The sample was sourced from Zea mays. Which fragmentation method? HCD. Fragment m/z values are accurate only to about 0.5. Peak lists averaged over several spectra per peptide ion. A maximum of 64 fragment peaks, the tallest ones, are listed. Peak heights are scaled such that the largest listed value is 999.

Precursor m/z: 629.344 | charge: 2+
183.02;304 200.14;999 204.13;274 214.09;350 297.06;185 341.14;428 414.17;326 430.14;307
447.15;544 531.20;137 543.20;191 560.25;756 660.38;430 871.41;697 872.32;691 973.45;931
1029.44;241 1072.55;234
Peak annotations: y2 204.13; y4 447.15; y5 560.25; y9 973.45; y10 1072.55; y4-NH3 430.14; y5-NH3 543.20
Likeliest peptide: ANVTNVVLENGK
Probability correct: 99%
Other candidates: nothing close
Chemical formula: C53H92N16O19 | Theoretical neutral mass: 1256.6725 Da | Backbone bonds with an ion: 5 of 11